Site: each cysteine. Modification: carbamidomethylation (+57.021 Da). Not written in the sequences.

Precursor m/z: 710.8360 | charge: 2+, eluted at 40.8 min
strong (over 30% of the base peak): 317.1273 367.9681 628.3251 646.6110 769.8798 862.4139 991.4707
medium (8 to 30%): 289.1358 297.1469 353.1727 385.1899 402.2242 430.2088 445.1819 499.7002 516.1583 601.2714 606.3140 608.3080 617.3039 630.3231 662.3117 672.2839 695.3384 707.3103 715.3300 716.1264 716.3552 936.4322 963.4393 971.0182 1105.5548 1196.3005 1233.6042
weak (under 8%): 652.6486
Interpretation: GMGALEFSPMAGPR
ID confidence: strong
Also possible: none
Molecular formula: C61H97N17O18S2
Bond coverage: 4 of 13
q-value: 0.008
Taxon: Caulobacter vibrioides
Measured neutral mass: 1419.657 Da
Fragment matches: 628.33 y(6)+; 991.47 y(9)+; 862.41 y(8)+; 317.13 b(4)+; 430.21 b(5)+

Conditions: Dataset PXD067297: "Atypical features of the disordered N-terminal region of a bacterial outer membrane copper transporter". Sample from Caulobacter vibrioides NA1000. Conditions of this sample: strain: NA1000; medium: PYE. The enzyme used for digestion was trypsin. Acquisition instrument: timsTOF Pro.